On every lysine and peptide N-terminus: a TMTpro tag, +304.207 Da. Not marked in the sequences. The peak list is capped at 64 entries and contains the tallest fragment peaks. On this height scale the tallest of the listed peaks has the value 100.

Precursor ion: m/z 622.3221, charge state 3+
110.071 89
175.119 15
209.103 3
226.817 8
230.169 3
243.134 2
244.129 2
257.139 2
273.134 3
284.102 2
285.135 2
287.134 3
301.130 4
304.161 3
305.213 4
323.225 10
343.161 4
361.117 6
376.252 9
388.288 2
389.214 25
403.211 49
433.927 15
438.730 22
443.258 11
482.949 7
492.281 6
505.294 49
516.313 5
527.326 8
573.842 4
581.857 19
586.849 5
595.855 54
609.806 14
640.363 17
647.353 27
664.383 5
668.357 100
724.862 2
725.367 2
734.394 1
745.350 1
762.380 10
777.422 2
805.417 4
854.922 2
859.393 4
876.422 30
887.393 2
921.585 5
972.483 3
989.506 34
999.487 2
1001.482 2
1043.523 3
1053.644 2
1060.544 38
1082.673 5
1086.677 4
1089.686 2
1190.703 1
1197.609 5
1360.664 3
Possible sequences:
1) AEYHALNDMVIER (confidence 99%)
Modifications: only the fixed ones
Elemental formula: C75[13C]7H130N20[15N]2O25S
Theoretical neutral mass: 1863.9474 Da
Mass error: -1.6 ppm
Cleavages seen: 12 of 12
From protein: NAD kinase (nadK, Q6MII5)
Location: 153-165
Measured neutral mass: 1863.944 Da
Order not shown by the fragments: none
Fragment assignments: 110.07 -> Imm-H | 175.12 -> y1 | 209.10 -> int HA | 243.13 -> int IE | 273.13 -> int YH-CO | 287.13 -> y2-NH3 | 301.13 -> int YH | 304.16 -> y2 | 305.21 -> cleaved tag | 343.16 -> int LND | 361.12 -> int NDM | 376.25 -> b1 | 403.21 -> b4++ | 438.73 -> b5++ | 505.29 -> b2 | 516.31 -> y4 | 609.81 -> b8++ | 640.36 -> a3 | 647.35 -> y5 | 668.36 -> b3 | 724.86 -> b10++ | 725.37 -> b10++ iso1 | 745.35 -> y12++ | 762.38 -> y6 | 777.42 -> a4 | 805.42 -> b4 | 859.39 -> y7-NH3 | 876.42 -> y7 | 972.48 -> y8-NH3 | 989.51 -> y8 | 1043.52 -> y9-NH3 | 1060.54 -> y9 | 1197.61 -> y10 | 1360.66 -> y11

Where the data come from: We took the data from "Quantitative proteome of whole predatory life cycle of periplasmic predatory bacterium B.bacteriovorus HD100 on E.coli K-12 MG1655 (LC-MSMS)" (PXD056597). Sample origin: Bdellovibrio bacteriovorus HD100. Sample conditions: strain: HD100 and K-12 MG1655; material: cell pellet; genotype: wild type; medium: Ca/HEPES buffer. Digestion was done with trypsin. The instrument in this experiment was Orbitrap Fusion Lumos.